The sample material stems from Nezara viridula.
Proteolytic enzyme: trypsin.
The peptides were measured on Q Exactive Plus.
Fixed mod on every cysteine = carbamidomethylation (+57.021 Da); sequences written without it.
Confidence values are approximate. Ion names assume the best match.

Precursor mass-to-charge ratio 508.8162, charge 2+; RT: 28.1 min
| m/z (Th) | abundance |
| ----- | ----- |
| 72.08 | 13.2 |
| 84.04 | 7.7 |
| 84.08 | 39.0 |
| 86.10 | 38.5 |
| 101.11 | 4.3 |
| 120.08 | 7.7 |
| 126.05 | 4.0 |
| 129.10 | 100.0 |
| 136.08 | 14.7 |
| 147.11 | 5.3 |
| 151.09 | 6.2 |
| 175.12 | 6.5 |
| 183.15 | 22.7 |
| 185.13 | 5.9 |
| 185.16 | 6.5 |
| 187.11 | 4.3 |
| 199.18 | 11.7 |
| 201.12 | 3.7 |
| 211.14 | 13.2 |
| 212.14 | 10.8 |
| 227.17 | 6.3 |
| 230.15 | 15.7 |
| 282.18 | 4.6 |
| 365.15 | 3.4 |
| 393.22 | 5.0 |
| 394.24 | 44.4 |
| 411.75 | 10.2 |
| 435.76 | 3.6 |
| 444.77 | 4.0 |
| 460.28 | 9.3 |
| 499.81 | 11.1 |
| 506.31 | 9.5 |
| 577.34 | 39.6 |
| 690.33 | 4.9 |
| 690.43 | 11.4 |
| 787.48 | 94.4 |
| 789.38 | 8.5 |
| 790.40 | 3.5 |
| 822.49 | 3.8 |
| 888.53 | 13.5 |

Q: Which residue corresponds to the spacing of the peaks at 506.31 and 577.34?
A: The two peaks differ by 71.03; this matches alanine (A), residue mass 71.04.

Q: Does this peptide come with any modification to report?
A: Negative.

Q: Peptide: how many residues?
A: It contains 9 residues.

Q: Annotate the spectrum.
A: 84.08 is immonium K-NH3, 86.10 is immonium L/I, 101.11 is a1, 120.08 is immonium F, 175.12 is y1, 183.15 is internal PI-CO, 185.13 is internal IA, 211.14 is internal PI, 212.14 is b2-H2O, 230.15 is b2, 282.18 is internal PIA, 393.22 is y3, 394.24 is y7^2, 435.76 is y8-H2O^2, 444.77 is y8^2, 499.81 is precursor-H2O^2, 506.31 is y4, 577.34 is y5, 690.43 is y6, 787.48 is y7, 888.53 is y8

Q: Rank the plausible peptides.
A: KTPIAIAFR
Probability correct: 0.99

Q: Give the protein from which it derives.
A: Hypoxia up-regulated protein 1 (NEZAVI_LOCUS3009, A0A9P0H3Q8), residues 57 to 65.

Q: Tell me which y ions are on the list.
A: y1, y3, y4, y5, y6, y7 and y8.

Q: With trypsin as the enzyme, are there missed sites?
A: 1, on the C-terminal side of K1.